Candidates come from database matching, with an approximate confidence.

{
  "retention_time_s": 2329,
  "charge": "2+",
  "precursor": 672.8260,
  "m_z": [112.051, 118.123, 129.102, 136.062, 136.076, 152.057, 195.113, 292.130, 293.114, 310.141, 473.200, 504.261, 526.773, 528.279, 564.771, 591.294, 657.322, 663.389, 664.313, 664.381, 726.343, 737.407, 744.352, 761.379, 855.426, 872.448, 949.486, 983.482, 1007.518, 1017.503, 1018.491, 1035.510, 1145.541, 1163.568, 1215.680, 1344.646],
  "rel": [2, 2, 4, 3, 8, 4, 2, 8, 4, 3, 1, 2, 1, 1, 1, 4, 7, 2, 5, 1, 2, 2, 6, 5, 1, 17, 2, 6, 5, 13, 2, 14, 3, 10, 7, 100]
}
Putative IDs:
* RELEESKYQY: almost certain
Molecular formula: C59H89N15O21
Matched intensity: 80%
Backbone bonds with an ion: 6 of 9
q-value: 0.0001
Species: Homo sapiens
Residues whose order the peaks leave open: R1-E4
Assigned peaks: 310.141 -> y2, 473.200 -> y3, 528.279 -> b4, 657.322 -> b5, 744.352 -> b6, 872.448 -> b7, 1035.510 -> b8, 1163.568 -> b9, 292.130 -> y2-H2O, 293.114 -> y2-NH3, 726.343 -> b6-H2O, 855.426 -> b7-NH3, 1017.503 -> b8-H2O, 1018.491 -> b8-NH3, 1007.518 -> a8, 664.313 -> prec-NH3^2+, 1344.646 -> prec, 136.076 -> Imm-Y

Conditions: The sample was obtained from Homo sapiens. Conditions of this sample: material: primary tumor tissue (sigmoid colon); clinical group: colon adenocarcinoma; extract: HLA class I peptides (W6/32 immunoprecipitation). No protease step here; the peptides were measured undigested. The measurements were made on Orbitrap Ascend.